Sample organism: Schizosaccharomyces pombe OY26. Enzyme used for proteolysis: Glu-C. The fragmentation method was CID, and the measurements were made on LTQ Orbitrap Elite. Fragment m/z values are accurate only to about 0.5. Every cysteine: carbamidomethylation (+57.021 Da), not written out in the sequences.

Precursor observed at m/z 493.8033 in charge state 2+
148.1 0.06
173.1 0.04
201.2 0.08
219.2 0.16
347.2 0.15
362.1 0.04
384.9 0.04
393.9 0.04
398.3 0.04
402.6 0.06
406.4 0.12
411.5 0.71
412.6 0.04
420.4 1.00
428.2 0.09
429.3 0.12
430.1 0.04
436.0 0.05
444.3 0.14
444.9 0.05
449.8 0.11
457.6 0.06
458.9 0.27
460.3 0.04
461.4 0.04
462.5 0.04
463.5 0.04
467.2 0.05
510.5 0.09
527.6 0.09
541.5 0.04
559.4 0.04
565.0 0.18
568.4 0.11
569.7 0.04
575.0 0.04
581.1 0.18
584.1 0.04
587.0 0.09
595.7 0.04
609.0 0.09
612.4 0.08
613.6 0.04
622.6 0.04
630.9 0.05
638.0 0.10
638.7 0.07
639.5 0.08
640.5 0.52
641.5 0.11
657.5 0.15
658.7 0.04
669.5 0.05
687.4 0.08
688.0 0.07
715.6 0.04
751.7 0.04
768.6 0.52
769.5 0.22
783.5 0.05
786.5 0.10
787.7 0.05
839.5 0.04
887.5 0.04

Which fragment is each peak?
148.1 is y1 +E, 219.2 is y2 +A, 347.2 is y3 +K, 460.3 is y4 +I, 559.4 is y5 +V, 715.6 is y6 +R, 786.5 is y7 +A, 393.9 is y7(2+), 887.5 is y8 +T, 444.3 is y8(2+), 201.2 is b2 +VT, 428.2 is b4 +AR, 640.5 is b6 +VI, 768.6 is b7 +K, 839.5 is b8 +A, 420.4 is b8(2+), 541.5 is y5-H2O, 510.5 is b5-NH3, 612.4 is a6, 641.5 is b6 iso1, 787.7 is y7 iso1

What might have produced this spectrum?
VTARVIKAE
Certainty: 0.99
Other possibilities: none close